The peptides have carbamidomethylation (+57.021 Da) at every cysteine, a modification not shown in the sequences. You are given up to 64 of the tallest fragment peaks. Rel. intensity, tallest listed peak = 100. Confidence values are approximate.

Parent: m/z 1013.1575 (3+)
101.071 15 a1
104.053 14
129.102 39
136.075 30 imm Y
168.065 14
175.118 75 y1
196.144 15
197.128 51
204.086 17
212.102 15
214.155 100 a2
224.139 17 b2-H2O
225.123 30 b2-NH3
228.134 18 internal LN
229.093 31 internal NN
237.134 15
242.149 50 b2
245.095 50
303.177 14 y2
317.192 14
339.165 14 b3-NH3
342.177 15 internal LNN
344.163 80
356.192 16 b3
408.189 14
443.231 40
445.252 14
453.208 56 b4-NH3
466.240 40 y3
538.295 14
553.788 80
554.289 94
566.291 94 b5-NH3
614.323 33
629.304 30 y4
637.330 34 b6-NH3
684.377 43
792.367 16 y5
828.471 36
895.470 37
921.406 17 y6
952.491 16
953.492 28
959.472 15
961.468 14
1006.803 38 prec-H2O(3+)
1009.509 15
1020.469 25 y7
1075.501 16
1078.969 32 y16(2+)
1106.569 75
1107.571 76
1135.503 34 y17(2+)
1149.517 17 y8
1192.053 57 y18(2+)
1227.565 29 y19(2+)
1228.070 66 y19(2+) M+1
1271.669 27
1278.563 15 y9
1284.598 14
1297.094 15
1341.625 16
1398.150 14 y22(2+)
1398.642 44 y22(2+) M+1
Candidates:
* QLNNLALLCQNQGKYEEVEYYYQR with an M+1 precursor (0.90)
Modified residues: only the fixed ones
Chemical formula: C134H202N36O43S
Intensity explained: 51%
Measured neutral mass: 3036.451 Da (M+1 peak)

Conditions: The biological source of the sample is Homo sapiens. Sample conditions: method: strong cation exchange fractionation; extract: strong cation exchange peptide fraction; fraction: SCX fraction 5. Cleaved with trypsin. Fragmentation used: HCD.